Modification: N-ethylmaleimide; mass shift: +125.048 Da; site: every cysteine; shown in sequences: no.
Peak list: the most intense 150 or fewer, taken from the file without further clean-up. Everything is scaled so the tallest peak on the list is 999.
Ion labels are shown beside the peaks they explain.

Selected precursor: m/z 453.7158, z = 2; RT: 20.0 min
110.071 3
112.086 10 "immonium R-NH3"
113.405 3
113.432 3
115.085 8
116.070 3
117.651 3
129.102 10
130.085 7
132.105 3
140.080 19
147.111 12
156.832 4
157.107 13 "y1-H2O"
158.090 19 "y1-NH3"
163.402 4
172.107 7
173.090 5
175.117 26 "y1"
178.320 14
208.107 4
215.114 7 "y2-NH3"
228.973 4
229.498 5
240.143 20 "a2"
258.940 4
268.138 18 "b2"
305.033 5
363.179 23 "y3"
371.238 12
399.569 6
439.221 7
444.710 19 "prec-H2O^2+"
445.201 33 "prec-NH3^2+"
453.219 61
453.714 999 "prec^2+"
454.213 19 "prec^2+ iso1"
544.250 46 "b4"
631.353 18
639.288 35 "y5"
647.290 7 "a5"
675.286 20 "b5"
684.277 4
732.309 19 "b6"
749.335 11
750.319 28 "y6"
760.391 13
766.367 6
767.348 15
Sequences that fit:
#1 RQ[-17.0265]FEMGR [0.65]
Precursor neutral mass: 905.417 Da

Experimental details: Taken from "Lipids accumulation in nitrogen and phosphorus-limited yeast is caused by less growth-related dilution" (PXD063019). Organisms in this study: Yarrowia lipolytica and Rhodotorula toruloides. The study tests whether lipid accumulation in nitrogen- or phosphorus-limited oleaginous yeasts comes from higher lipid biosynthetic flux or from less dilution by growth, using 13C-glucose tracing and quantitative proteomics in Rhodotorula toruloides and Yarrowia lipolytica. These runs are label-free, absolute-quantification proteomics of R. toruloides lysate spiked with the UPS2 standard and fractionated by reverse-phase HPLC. Conditions of this sample: strain: IFO0880; material: cells; method: label-free data-dependent acquisition, Orbitrap Fusion Lumos. Protein digestion was performed with trypsin. The spectra were recorded with HCD fragmentation.